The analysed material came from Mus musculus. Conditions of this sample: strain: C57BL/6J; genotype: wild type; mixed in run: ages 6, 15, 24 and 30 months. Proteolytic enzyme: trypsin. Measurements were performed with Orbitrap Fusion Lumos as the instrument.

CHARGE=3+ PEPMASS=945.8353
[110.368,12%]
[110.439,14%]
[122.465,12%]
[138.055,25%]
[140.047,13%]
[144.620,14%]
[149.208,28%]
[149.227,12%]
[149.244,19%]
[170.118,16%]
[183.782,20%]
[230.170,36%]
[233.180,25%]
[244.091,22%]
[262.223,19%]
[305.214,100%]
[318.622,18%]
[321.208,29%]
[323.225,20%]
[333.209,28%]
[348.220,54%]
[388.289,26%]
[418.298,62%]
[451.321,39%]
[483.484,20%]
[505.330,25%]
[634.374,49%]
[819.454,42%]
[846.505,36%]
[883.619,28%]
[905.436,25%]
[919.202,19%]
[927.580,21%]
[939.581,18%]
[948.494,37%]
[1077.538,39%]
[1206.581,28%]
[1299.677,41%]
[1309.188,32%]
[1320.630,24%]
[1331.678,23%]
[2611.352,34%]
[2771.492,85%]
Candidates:
#1 [+304.2071]-LSEGQEEENLENEM[+15.9949]K[+304.2071]K[+304.2071] - 99%
Modifications: a TMTpro tag on the N-terminus, oxidation on M14, a TMTpro tag on K15 and a TMTpro tag on K16 | Chemical formula: C101[13C]21H202N24[15N]6O43S | Calculated mass: 2834.4789 Da | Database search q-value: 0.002 | From protein: Rab GTPase-binding effector protein 1 (Rabep1, O35551)
Explained peaks:
305.214: cleaved tag
418.298: b1
451.321: y1
505.330: b2
634.374: b3
819.454: b5
883.619: y2
948.494: b6
1077.538: b7
1206.581: b8
1320.630: b9